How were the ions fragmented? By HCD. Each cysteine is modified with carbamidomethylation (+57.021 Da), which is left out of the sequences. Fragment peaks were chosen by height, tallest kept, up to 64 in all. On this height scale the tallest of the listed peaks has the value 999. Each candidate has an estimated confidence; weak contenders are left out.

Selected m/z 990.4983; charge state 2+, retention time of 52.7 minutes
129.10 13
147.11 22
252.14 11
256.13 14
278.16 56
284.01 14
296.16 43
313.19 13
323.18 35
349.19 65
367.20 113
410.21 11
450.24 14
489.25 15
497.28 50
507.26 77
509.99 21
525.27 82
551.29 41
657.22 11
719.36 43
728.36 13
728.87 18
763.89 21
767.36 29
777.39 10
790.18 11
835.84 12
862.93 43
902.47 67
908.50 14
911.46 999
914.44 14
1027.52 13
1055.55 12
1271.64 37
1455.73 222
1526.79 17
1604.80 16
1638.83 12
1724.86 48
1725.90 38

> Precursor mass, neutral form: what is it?
Applying (m/z − 1.00728) × 2 yields 1978.982 Da.

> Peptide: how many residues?
19 residues long.

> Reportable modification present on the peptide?
No, nothing to report.

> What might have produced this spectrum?
SAPPTAPSPFLFSETTAMK
P(correct): 99%
Competing matches: none

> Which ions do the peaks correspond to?
| m/z | ion |
|---|---|
| 147.11 | y1 |
| 278.16 | y2 |
| 349.19 | y3 |
| 450.24 | y4 |
| 551.29 | y5 |
| 767.36 | y7 |
| 914.44 | y8 |
| 1027.52 | y9 |
| 1271.64 | y11 |
| 1455.73 | y13 |
| 728.36 | y13^2 |
| 1526.79 | y14 |
| 763.89 | y14^2 |
| 1724.86 | y16 |
| 862.93 | y16^2 |
| 911.46 | y17^2 |
| 256.13 | b3 |
| 525.27 | b6 |
| 129.10 | y1-H2O |
| 719.36 | y13-H2O^2 |
| 902.47 | y17-H2O^2 |
| 507.26 | b6-H2O |
| 497.28 | a6 |
| 296.16 | int PPT |
| 367.20 | int APPT |
| 728.87 | y13^2+i |